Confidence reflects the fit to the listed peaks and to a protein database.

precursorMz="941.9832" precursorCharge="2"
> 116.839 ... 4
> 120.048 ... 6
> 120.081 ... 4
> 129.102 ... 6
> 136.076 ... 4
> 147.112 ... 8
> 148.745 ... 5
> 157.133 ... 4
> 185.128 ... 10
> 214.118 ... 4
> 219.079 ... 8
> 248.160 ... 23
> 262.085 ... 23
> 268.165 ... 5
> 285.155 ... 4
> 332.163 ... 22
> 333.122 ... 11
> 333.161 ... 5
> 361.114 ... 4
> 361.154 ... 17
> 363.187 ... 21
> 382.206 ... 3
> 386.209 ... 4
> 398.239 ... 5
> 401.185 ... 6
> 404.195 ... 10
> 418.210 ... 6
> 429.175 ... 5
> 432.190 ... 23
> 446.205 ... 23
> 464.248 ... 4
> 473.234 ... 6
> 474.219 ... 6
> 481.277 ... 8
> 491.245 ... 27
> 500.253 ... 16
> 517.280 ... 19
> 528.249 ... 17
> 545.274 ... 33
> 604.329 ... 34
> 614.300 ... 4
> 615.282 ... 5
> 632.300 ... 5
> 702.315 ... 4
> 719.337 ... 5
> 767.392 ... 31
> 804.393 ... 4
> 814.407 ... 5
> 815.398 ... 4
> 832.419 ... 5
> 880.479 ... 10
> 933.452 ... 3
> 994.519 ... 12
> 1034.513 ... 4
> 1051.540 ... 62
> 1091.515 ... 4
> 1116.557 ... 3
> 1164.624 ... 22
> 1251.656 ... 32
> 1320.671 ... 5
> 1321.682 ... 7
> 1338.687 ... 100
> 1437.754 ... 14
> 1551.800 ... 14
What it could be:
- IAM[Oxidation]NVSSLGNLYLQDTK (secure)
Modifications: oxidation on M3
Precursor mass error: +0.7 ppm
Explained intensity: 90%
Backbone bonds with an ion: 15 of 16
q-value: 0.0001
Measured neutral mass: 1881.952 Da
Stretches of unproven order: I1-A2
Peak assignments: {"y12": 1338.687, "y9": 1051.540, "y5": 604.329, "b5": 545.274, "y11": 1251.656, "y6": 767.392, "y4": 491.245, "int AM[Oxidation]NV": 432.190, "y2": 248.160, "b4": 446.205, "int M[Oxidation]N": 262.085, "b3": 332.163, "y10": 1164.624, "y3": 363.187, "a5": 517.280, "b5-NH3": 528.249, "int M[Oxidation]NV": 361.154, "y14": 1551.800, "y13": 1437.754, "y8": 994.519, "int AM[Oxidation]N": 333.122, "b2": 185.128, "y7": 880.479, "int AM[Oxidation]": 219.079, "b5-CH4SO": 481.277, "y1": 147.112, "y12-H2O M+1": 1321.682, "y4-NH3": 474.219, "a4": 418.210, "y1-H2O": 129.102, "y4-H2O": 473.234, "int LGNL": 398.239, "b8": 832.419, "y12-H2O": 1320.671, "b6-NH3": 615.282, "b7": 719.337, "b4-NH3": 429.175, "b6": 632.300, "b8-H2O": 814.407, "b3-CH4SO": 268.165, "b6-H2O": 614.300, "y9-NH3": 1034.513, "b8-NH3": 815.398, "immonium Y": 136.076, "a2": 157.133, "b7-NH3": 702.315, "int NV": 214.118, "int LGN": 285.155, "b4-CH4SO": 382.206}

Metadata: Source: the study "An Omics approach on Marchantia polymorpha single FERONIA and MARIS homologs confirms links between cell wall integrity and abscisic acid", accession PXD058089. Sample organism: Marchantia polymorpha. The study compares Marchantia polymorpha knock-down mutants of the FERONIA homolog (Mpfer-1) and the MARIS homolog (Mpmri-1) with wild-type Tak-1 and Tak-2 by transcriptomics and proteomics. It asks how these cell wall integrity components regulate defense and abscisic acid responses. Experimental condition: run type: fraction series; material: thallus with rhizoids; pooled conditions: Tak-1, Tak-2, Mpfer-1, Mpmri-1; extract: strong cation exchange fractionation; fraction: SCX fraction 6. Digestion of the proteins employed trypsin. Fragmentation was carried out by HCD, with Q Exactive Plus as the instrument.